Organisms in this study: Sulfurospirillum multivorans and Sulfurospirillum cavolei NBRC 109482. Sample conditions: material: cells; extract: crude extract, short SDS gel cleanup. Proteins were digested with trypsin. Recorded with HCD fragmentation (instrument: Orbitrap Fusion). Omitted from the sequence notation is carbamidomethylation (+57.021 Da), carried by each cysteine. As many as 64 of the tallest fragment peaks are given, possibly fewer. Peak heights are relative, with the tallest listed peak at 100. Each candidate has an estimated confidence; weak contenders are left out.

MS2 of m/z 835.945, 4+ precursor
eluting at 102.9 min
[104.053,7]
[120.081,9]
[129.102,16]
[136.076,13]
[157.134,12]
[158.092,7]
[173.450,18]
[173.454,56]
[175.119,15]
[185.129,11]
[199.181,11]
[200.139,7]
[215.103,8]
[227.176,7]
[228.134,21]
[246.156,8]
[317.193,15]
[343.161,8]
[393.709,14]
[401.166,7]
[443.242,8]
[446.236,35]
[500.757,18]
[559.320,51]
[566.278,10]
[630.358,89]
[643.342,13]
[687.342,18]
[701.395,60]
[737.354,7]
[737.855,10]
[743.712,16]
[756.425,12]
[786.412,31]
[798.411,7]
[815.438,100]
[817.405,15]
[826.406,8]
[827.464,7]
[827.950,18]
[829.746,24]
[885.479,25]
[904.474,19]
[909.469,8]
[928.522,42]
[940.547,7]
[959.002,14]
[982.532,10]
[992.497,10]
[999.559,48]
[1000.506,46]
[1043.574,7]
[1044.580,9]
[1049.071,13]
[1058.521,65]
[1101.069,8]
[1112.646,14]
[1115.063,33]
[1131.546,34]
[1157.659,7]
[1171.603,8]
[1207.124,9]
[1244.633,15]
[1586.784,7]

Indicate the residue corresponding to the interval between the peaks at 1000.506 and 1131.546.
A difference of 131.040 is observed; it matches methionine (M), residue mass 131.040.

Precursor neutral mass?
Neutral mass: 3339.751 Da; formula: (m/z − 1.00728) × 4.

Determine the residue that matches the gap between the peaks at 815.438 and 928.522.
Subtraction gives 113.084, which matches the residue mass of leucine or isoleucine (L/I) (113.084).

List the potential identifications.
TRDISNVVDMINDIADKTNLLALNAAIEAAR
Estimated confidence: high, 99%

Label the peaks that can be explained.
m/z 175.119: y1+
m/z 246.156: y2+
m/z 317.193: y3+
m/z 446.236: y4+
m/z 559.320: y5+
m/z 630.358: y6+
m/z 701.395: y7+
m/z 815.438: y8+
m/z 928.522: y9+
m/z 999.559: y10+
m/z 1112.646: y11+
m/z 1049.071: y20++
m/z 687.342: b6+
m/z 786.412: b7+
m/z 393.709: b7++
m/z 885.479: b8+
m/z 443.242: b8++
m/z 1000.506: b9+
m/z 500.757: b9++
m/z 1131.546: b10+
m/z 566.278: b10++
m/z 1244.633: b11+
m/z 737.354: b13++
m/z 1586.784: b14+
m/z 1058.521: b19++
m/z 1115.063: b20++
m/z 743.712: b20+++
m/z 1171.603: b21++
m/z 1207.124: b22++
m/z 904.474: b25+++
m/z 158.092: y1-NH3+
m/z 798.411: y8-NH3+
m/z 982.532: y10-NH3+
m/z 992.497: b18-H2O++
m/z 157.134: int(IA-CO)
m/z 185.129: int(IA)
m/z 199.181: int(LL-CO)
m/z 200.139: int(IN-CO)
m/z 215.103: int(VD)
m/z 227.176: int(LL)
m/z 228.134: int(IN)
m/z 343.161: int(IND)
m/z 104.053: immonium M
m/z 737.855: b13++ M+1

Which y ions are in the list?
y1, y2, y3, y4, y5, y6, y7, y8, y9, y10, y11 and y20.

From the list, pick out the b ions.
b6, b7, b8, b9, b10, b11, b13, b14, b19, b20, b21, b22 and b25.